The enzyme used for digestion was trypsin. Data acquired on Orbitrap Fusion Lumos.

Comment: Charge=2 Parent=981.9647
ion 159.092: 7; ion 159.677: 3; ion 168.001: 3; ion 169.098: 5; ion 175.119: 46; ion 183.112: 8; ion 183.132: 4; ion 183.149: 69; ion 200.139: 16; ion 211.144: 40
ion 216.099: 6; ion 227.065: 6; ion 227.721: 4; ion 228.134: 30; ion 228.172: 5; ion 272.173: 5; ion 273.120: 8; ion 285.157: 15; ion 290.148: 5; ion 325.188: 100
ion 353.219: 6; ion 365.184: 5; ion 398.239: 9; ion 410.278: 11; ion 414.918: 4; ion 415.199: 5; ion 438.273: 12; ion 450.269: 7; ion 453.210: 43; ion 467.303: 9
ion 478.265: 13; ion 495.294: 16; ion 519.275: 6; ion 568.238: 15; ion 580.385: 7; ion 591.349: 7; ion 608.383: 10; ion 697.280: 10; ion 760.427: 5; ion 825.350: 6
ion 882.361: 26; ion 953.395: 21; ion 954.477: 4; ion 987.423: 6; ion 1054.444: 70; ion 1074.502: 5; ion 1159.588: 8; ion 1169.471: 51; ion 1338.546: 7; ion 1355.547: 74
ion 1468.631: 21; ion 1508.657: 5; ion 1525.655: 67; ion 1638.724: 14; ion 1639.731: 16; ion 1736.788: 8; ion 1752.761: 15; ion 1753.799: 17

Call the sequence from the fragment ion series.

The neutral mass of the precursor (m/z 981.9647, 2+) is 1961.915 Da.

Take water plus a proton (19.018) as the start and read the y series from the C-terminus:
y1 175.119: +156.101 = R
y2 290.148: +115.029 = D
y3 453.210: +163.062 = Y
y4 568.238: +115.028 = D
y5 697.280: +129.042 = E
y6 825.350: +128.070 = Q
y7 882.361: +57.011 = G
y8 953.395: +71.034 = A
y9 1054.444: +101.049 = T
y10 1169.471: +115.027 = D
y11 1355.547: +186.076 = W
y12 1468.631: +113.084 = L/I
y13 1525.655: +57.024 = G
y14 1638.724: +113.069 = L/I
y15 1752.761: +114.037 = N
Mass difference, last y ion to MH+: 210.16 = residues left unassigned

The b ions, taken from the N-terminus, build up from a proton (1.007):
b2 211.144: +210.137 = possibly L/I + P
b3 325.188: +114.044 = N
b4 438.273: +113.085 = L/I
b5 495.294: +57.021 = G
b6 608.383: +113.089 = L/I

From these steps alone: <gap 210.137>NLGLWDTAGQEDYDR. Read L as L or I.

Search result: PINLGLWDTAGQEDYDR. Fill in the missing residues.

PI weighs 210.137, for the gap of 210.137.
The peptide's calculated mass is 1961.912 Da.

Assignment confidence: 99%
Fragment matches: 175.12 is y1 | 290.15 is y2 | 453.21 is y3 | 568.24 is y4 | 697.28 is y5 | 825.35 is y6 | 882.36 is y7 | 953.40 is y8 | 1054.44 is y9 | 1169.47 is y10 | 1355.55 is y11 | 1468.63 is y12 | 1525.66 is y13 | 1638.72 is y14 | 1752.76 is y15 | 211.14 is b2 | 325.19 is b3 | 438.27 is b4 | 495.29 is b5 | 608.38 is b6 | 273.12 is y2-NH3 | 478.27 is b5-NH3 | 591.35 is b6-NH3 | 183.15 is a2 | 410.28 is a4 | 580.39 is a6 | 200.14 is int IN-CO | 228.13 is int IN | 285.16 is int NLG | 398.24 is int INLG | 415.20 is int LWD | 159.09 is imm(W) | 1639.73 is y14 isotope